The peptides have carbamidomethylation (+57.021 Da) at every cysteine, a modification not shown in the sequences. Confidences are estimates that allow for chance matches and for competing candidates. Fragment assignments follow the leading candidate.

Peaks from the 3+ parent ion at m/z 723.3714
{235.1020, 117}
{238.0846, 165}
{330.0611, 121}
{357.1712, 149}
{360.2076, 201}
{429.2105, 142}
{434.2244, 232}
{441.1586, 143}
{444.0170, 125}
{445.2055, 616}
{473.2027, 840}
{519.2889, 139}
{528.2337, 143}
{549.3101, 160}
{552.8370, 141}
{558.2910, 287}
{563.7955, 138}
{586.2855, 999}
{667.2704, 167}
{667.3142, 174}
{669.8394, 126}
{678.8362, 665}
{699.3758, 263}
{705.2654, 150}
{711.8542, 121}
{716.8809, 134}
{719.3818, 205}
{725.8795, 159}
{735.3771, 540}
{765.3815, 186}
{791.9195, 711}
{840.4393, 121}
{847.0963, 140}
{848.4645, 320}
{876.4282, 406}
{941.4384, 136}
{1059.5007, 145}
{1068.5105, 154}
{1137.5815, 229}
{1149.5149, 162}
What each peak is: 434.2244 (y7(2+)), 445.2055 (a4), 473.2027 (b4), 558.2910 (a5), 586.2855 (b5), 678.8362 (y12(2+)), 699.3758 (b6), 735.3771 (y13(2+)), 791.9195 (y14(2+)), 848.4645 (y15(2+)), 1137.5815 (b11-NH3)
Peptide candidates: {"(pyro)-QVDFLLLGGDLFHENKPSR": 0.90}
Modifications: cyclisation to pyroglutamate on the N-terminus | Calculated mass: 2167.1062 Da | Error: -6.4 ppm | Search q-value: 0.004 | Residues the ladder does not order: Q1-F4, G8-F12, H13-R19

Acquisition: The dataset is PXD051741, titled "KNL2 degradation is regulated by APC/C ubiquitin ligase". This sample is of Arabidopsis thaliana origin. Sample details: extract: IgG bead affinity purification, in-gel tryptic digest. Peptides were produced with trypsin as the protease. The instrument used was maXis.